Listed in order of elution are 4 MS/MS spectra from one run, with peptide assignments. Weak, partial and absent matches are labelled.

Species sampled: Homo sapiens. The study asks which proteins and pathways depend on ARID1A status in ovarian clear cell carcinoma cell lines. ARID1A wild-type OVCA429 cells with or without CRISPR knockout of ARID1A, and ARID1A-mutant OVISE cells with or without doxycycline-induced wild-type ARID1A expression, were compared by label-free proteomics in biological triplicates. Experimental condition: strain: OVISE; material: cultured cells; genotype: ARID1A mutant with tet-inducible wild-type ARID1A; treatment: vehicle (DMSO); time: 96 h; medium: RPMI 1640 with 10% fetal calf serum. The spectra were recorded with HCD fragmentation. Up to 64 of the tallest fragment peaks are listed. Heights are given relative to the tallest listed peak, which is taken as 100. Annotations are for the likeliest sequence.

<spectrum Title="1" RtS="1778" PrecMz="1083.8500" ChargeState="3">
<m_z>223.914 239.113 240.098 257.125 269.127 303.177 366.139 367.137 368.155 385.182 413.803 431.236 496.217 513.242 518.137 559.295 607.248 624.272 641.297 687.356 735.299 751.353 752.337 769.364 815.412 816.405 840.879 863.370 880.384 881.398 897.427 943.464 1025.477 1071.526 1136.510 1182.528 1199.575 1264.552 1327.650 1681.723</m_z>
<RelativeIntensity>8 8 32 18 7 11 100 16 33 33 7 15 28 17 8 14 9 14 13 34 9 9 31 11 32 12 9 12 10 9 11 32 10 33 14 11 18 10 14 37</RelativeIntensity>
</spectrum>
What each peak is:
303.177: y2
431.236: y3
559.295: y4
687.356: y5
815.412: y6
943.464: y7
1071.526: y8
1199.575: y9
1327.650: y10
257.125: b2
385.182: b3
513.242: b4
641.297: b5
769.364: b6
897.427: b7
1025.477: b8
239.113: b2-H2O
240.098: b2-NH3
368.155: b3-NH3
496.217: b4-NH3
624.272: b5-NH3
751.353: b6-H2O
752.337: b6-NH3
880.384: b7-NH3
1136.510: b9-NH3
1264.552: b10-NH3
Peptide: QQQQQQQQQQQQQQQQQQQQQQQQR as its M+1 isotope
Posterior probability: 0.85

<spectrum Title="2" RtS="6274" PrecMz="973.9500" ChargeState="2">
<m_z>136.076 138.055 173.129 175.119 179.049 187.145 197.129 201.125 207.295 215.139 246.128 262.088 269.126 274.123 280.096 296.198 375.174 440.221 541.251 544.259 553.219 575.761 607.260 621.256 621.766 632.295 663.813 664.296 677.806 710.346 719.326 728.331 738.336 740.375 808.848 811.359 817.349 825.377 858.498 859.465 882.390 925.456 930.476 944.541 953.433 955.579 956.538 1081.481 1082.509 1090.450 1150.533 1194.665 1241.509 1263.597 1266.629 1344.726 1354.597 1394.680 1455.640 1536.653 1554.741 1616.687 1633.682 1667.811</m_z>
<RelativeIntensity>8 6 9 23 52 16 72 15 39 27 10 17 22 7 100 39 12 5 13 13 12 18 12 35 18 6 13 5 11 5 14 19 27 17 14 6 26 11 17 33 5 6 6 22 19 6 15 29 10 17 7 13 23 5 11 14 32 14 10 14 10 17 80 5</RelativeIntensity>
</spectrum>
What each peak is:
179.049: y1
280.096: y2
553.219: y4
1090.450: y10
1536.653: y14
1633.682: y15
817.349: y15²⁺
215.139: b2
1266.629: b13
1394.680: b14
1554.741: b15
1667.811: b16
262.088: y2-H2O
375.174: y3-H2O
1616.687: y15-NH3
808.848: y15-NH3²⁺
197.129: b2-H2O
296.198: b3-H2O
187.145: a2
173.129: TV-CO internal
201.125: TV internal
246.128: C[Carbamidomethyl]I-CO internal
269.126: PGN internal
274.123: C[Carbamidomethyl]I internal
Peptide: ITVPGNFQGHSGAQC[Carbamidomethyl]ITC[Carbamidomethyl]
Posterior probability: 0.99

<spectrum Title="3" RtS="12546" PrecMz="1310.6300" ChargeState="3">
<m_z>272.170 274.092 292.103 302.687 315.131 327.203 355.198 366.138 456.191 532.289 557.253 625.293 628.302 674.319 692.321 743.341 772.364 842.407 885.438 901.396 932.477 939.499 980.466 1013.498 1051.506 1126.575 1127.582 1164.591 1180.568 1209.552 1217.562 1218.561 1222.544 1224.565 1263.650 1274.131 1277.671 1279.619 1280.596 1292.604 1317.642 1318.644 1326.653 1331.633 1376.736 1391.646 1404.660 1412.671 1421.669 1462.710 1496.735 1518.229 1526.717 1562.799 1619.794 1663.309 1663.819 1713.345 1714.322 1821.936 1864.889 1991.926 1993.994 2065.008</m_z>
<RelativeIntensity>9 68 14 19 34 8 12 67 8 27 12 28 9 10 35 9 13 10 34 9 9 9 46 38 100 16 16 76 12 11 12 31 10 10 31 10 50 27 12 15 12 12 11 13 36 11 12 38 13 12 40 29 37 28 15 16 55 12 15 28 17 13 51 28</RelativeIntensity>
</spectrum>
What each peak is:
625.293: y5
772.364: y6
885.438: y7
1013.498: y8
1126.575: y9
1263.650: y10
1619.794: y13
1991.926: y16
1217.562: y20²⁺
1274.131: y21²⁺
1331.633: y22²⁺
1462.710: y24²⁺
1526.717: y25²⁺
1663.309: y28²⁺
692.321: b7
1496.735: b14
1404.660: y23-NH3²⁺
1518.229: y25-NH3²⁺
1864.889: y32-NH3²⁺
355.198: b4-H2O
674.319: b7-H2O
327.203: VQV internal
1127.582: y9 iso1
1663.819: y28²⁺ iso1
Peptide: ALSTMTSSVQVYN[Deamidated]LSQNIQEDDLQHLQLFTEYGR
Posterior probability: 0.50
Lower-ranked matches: ALSTMTSSVQ[Deamidated]VYNLSQNIQEDDLQHLQLFTEYGR [0.30]

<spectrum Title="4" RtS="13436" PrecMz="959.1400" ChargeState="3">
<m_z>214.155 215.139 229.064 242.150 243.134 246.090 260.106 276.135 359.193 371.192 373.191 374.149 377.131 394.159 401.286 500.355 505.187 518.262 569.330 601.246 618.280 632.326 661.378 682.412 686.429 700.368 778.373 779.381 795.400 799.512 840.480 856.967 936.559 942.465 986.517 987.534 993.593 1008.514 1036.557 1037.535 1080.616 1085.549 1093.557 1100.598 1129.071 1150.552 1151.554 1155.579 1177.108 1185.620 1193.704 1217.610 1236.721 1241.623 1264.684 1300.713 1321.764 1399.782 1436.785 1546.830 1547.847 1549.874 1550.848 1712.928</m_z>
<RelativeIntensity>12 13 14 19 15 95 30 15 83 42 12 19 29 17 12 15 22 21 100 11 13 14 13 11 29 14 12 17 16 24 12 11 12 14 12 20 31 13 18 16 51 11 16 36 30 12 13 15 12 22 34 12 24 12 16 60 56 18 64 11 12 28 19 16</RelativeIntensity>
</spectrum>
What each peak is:
401.286: y3
500.355: y4
686.429: y6
799.512: y7
936.559: y8
993.593: y9
1080.616: y10
1193.704: y11
1321.764: y13
661.378: y13²⁺
1436.785: y14
1549.874: y15
1712.928: y16
856.967: y16²⁺
1036.557: y19²⁺
1093.557: y20²⁺
1129.071: y21²⁺
1185.620: y22²⁺
246.090: b2
377.131: b3
505.187: b4
618.280: b5
1177.108: y22-NH3²⁺
229.064: b2-NH3
601.246: b5-NH3
214.155: QL-CO internal
242.150: QL internal
260.106: MQ internal
373.191: MQL internal
374.149: NMQ internal
Peptide: MNMQLANTEEYIDGALSGHLGEVLIR as its M+1 isotope
Posterior probability: 0.90